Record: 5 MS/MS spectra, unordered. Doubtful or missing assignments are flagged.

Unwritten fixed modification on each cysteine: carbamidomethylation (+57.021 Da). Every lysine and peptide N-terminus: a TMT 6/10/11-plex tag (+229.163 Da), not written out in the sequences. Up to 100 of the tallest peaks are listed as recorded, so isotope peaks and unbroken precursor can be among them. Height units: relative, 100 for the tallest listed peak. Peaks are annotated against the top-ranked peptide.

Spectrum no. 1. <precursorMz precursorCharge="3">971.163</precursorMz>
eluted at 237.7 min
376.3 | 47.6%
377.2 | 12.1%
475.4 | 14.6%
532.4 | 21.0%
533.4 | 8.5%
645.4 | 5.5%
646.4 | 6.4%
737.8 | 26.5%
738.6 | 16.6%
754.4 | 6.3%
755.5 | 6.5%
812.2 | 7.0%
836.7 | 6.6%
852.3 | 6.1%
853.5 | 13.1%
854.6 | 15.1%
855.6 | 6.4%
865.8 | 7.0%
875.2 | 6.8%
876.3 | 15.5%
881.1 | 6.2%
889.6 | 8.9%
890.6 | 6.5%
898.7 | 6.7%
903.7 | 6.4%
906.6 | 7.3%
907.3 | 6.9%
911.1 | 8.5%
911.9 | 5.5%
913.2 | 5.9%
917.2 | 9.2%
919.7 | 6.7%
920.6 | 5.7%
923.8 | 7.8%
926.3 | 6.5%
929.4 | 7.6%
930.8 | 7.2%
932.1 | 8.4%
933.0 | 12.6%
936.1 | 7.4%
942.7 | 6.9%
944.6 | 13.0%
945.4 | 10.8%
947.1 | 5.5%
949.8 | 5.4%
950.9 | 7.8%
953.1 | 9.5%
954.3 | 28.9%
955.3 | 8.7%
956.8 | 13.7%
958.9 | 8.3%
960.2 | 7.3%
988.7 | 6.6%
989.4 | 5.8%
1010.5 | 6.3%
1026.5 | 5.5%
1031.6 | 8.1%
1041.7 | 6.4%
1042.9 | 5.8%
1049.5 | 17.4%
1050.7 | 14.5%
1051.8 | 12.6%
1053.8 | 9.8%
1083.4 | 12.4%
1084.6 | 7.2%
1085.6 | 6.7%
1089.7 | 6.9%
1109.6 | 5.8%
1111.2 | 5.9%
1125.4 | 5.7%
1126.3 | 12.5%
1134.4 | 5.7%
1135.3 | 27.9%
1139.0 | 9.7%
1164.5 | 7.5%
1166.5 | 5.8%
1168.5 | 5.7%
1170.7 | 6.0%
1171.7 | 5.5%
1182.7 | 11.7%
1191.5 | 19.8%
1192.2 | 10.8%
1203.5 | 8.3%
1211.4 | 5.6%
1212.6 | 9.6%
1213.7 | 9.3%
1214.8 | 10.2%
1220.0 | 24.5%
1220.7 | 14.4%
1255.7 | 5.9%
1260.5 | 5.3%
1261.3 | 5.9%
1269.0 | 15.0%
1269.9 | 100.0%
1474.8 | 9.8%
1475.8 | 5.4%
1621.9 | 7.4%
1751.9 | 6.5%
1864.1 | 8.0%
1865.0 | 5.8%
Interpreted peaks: 376.3 y1 +K, 475.4 y2 +V, 532.4 y3 +G, 645.4 y4 +L, 889.6 y6 +DE, 1049.5 y7 +C, 646.4 y9++ +EI, 754.4 b5, 853.5 b6 +V, 1212.6 b9 +TEE, 737.8 b11++ +NF, 932.1 b14++ +FEI, 1269.0 b20++, 1031.6 y7-H2O, 1135.3 y17-H2O++, 377.2 y1 13C, 533.4 y3 13C, 890.6 y6 13C, 1050.7 y7 13C
Candidate sequences:
#1 NAPLEVTEENFFEICDELGVK (near certain)
Elemental formula: C124[13C]8H205N27[15N]2O42S
Calculated monoisotopic mass: 2910.4727 Da
Intensity explained: 26%
Measured neutral mass: 2910.467 Da

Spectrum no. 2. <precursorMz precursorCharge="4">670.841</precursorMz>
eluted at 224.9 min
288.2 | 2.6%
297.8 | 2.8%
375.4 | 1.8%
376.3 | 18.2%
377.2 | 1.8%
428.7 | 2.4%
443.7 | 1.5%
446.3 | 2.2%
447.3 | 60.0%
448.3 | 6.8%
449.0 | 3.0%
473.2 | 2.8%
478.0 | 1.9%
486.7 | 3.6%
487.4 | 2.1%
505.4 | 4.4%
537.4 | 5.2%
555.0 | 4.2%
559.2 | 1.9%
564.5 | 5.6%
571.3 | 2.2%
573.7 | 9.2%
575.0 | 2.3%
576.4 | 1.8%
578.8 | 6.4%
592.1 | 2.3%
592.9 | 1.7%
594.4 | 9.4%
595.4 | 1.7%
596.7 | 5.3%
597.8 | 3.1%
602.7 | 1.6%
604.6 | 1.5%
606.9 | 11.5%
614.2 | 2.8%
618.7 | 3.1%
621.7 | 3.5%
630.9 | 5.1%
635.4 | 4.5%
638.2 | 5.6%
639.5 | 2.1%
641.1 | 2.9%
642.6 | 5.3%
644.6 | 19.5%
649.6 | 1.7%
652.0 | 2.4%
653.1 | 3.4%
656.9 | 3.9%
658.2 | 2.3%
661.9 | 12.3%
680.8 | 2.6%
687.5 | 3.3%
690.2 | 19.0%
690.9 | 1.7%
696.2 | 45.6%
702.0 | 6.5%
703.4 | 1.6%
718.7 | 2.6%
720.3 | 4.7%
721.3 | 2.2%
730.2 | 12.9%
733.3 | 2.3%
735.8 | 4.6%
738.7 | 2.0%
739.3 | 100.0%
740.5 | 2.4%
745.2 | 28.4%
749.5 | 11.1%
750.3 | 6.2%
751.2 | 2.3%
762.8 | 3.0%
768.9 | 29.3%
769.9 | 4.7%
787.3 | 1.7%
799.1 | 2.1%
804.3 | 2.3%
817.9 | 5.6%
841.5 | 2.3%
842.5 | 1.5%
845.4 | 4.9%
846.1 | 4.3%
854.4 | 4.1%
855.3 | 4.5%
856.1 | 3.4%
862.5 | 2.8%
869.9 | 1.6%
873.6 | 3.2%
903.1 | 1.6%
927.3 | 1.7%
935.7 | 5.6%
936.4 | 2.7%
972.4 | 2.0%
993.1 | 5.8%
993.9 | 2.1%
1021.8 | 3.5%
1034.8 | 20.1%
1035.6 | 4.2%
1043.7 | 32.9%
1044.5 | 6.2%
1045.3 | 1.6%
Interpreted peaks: 376.3 y1 +K, 447.3 y2 +A, 594.4 y3 +F, 739.3 y11++, 687.5 b4, 873.6 b5 +W, 1043.7 b16++, 730.2 b11++ or y11-H2O++, 377.2 y1 13C, 448.3 y2 13C, 595.4 y3 13C
Candidate sequences:
#1 SLEQWVTEEAGHLCDTFAK via the M+1 peak (near certain)
Elemental formula: C113[13C]8H185N27[15N]2O37S
Calculated monoisotopic mass: 2678.3416 Da
Intensity explained: 35%
Protein: Cytochrome P450 2D26 (Cyp2d26, P10634)
Measured neutral mass: 2679.335 Da (M+1 peak)

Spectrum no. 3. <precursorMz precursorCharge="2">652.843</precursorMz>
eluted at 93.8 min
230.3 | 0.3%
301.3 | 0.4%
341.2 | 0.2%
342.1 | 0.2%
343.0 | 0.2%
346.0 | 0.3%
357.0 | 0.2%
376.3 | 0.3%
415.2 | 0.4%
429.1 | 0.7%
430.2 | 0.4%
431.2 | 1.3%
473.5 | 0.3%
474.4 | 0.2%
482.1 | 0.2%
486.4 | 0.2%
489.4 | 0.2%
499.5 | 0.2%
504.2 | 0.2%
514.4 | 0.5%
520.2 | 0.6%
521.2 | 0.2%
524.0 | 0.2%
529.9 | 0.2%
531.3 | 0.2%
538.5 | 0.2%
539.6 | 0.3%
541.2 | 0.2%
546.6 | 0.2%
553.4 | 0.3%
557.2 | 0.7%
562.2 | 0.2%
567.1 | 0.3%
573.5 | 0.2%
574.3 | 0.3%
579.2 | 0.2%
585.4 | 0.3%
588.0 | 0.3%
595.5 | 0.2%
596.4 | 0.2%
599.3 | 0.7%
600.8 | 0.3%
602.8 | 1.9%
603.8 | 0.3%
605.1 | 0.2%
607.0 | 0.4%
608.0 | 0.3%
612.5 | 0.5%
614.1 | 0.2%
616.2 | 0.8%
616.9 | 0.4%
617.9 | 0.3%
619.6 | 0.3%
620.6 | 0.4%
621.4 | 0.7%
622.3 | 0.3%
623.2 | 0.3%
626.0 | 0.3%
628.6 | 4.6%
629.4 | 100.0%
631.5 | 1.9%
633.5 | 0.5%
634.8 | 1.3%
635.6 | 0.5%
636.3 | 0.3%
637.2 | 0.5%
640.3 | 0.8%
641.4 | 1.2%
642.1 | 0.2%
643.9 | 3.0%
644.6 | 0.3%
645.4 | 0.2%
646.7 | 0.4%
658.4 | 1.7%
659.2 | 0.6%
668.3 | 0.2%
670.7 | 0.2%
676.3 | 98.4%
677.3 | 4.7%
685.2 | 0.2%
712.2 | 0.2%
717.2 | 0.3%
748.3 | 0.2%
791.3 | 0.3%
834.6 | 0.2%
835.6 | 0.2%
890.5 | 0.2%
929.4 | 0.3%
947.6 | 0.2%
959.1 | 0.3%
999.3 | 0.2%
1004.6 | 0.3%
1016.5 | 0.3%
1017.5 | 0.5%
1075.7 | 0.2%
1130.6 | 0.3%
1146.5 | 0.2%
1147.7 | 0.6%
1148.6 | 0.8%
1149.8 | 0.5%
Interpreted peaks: 676.3 y6, 629.4 b4, 643.9 precursor-H2O++, 677.3 y6 13C
Candidate sequences:
#1 ANVDPPSGYR (toss-up)
Measured neutral mass: 1303.671 Da

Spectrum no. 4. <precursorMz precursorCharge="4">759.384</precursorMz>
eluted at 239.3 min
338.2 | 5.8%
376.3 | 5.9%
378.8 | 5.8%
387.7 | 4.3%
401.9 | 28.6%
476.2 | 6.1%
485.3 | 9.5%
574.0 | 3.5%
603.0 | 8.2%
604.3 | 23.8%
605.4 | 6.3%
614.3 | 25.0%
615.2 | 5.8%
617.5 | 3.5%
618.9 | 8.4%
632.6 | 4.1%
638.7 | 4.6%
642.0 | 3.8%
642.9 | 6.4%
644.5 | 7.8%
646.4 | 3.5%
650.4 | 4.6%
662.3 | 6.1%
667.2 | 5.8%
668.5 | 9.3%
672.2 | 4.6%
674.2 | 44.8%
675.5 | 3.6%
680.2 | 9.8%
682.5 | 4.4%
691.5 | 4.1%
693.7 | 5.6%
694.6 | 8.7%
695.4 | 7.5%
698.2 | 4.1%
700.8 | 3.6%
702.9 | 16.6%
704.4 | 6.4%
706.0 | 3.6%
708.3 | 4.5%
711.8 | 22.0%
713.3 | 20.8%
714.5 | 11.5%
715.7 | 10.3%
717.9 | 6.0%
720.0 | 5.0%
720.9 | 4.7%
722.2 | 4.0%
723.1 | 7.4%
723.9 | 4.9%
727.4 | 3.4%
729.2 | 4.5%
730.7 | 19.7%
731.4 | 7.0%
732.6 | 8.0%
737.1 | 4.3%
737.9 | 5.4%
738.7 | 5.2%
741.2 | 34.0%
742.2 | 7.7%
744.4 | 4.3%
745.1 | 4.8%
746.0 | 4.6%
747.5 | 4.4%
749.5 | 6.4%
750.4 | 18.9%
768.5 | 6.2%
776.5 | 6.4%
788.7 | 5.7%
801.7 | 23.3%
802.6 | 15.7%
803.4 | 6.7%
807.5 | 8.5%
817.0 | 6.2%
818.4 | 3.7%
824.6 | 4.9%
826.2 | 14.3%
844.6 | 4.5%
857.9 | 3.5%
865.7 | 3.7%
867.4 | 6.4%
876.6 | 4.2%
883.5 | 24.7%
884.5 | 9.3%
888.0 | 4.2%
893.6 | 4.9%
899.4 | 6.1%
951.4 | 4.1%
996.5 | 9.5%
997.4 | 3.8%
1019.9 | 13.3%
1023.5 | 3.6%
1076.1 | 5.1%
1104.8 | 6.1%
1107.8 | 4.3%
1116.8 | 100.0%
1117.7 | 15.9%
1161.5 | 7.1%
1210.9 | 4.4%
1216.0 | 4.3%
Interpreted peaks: 338.2 y2 +YR, 485.3 y3 +F, 614.3 y4 +E, 713.3 y5 +V, 883.5 y7 +GL, 996.5 y8 +L, 1116.8 y19++, 476.2 b2 +VF, 604.3 b3 +Q, 401.9 b5++ +PT, 899.4 b6 +P, 702.9 b10++, 826.2 b12++ +FV, 1019.9 b16++, 605.4 b3 13C, 615.2 y4 13C, 714.5 y5 13C, 884.5 y7 13C, 997.4 y8 13C
Candidate sequences:
#1 VFQPTPCSEEFVTTNALGLVEFYR via the M+1 peak (very likely)
Elemental formula: C136[13C]4H210N31[15N]O41S
Calculated monoisotopic mass: 3032.5156 Da
Intensity explained: 37%
Protein: Bile acid-CoA:amino acid N-acyltransferase (Baat, Q63276)
Measured neutral mass: 3033.507 Da (M+1 peak)

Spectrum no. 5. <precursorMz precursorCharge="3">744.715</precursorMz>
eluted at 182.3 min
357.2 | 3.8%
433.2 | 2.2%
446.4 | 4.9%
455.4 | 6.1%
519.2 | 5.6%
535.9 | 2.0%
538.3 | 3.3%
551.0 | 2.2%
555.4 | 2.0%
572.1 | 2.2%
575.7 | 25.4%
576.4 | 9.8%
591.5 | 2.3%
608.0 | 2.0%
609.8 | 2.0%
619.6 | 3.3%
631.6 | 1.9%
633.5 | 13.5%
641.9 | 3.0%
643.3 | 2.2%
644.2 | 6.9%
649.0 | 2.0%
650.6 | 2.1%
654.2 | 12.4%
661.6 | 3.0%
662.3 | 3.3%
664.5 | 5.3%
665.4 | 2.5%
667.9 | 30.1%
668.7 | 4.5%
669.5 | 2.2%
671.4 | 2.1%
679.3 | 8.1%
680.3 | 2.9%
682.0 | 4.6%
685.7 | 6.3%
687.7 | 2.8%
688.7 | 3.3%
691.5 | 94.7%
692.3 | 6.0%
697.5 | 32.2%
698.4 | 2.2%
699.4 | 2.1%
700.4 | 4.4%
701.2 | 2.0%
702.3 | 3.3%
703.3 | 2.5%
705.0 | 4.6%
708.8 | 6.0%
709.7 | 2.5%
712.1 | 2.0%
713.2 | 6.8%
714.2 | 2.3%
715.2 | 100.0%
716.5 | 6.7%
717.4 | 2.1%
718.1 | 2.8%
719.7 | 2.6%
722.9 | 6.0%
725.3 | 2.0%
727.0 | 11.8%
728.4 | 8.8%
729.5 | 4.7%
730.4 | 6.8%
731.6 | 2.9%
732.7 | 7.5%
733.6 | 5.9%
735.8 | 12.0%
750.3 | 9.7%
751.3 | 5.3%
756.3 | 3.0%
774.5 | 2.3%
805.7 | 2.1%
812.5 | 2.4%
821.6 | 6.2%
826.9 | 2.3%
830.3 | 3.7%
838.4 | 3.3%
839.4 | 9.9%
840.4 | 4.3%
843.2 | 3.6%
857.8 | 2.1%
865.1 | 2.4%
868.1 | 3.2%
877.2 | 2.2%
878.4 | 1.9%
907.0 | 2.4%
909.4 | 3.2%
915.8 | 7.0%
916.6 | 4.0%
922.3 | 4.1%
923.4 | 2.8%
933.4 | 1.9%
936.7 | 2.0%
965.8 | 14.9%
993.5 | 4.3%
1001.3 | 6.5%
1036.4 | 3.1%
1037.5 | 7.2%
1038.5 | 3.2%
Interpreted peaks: 839.4 y10, 664.5 b4, 838.4 b6 +SS, 909.4 b7 +A, 1037.5 b8 +Q, 633.5 b10++ +LD, 697.5 b11++ +Q, 965.8 b17++, 665.4 b4 13C, 840.4 y10 13C, 1038.5 b8 13C
Candidate sequences:
#1 ASYISSAQLDQPDPGAVAAAA (very likely)
Elemental formula: C94[13C]4H155N24[15N]O34
Calculated monoisotopic mass: 2231.1273 Da
Intensity explained: 14%
Protein: Triokinase/FMN cyclase (Tkfc, Q4KLZ6)
Measured neutral mass: 2231.123 Da

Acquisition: Taxonomy: Rattus norvegicus. Conditions of this sample: strain: Han Wistar (RjHan:WI); time: 12 weeks on diet; diet: CDAA and CSAA animals mixed in one TMT plex. Cleaved with trypsin. Note that the data were acquired on Orbitrap Fusion Lumos with CID fragmentation. Expect fragment mass errors of up to 0.5 m/z.